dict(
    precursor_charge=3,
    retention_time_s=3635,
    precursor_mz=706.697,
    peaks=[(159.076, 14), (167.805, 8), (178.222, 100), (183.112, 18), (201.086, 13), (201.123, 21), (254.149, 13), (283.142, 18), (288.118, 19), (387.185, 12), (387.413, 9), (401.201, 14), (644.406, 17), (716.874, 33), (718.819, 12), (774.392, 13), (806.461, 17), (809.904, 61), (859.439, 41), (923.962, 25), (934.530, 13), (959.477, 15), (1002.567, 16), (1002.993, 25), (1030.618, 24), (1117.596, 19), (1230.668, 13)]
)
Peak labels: internal-SA at 159.076 | b2-H2O at 183.112 | internal-AE at 201.086 | b2 at 201.123 | b3-H2O at 254.149 | internal-SAE at 288.118 | internal-SAEV at 387.185 | b4 at 401.201 | y5 at 644.406 | y12++ at 716.874 | y13++ at 774.392 | y14++ at 809.904 | y15++ at 859.439 | y16++ at 923.962 | y17++ at 959.477 | y8 at 1002.567 | y18++ at 1002.993 | y9 at 1117.596
Proposed peptides:
- LSAEVADSDLDNMLEVLRK - 0.99
Elemental formula: C89H152N24O33S | Calculated mass: 2117.0674 Da | Matched intensity: 64% | Bond coverage: 10 of 18 | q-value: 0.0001 | Order not fixed by the main ion series: S8-L10, N12-L14, E15-K19

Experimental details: Digested with trypsin. The mass spectrometer used was Orbitrap Fusion Lumos, with HCD as the fragmentation method.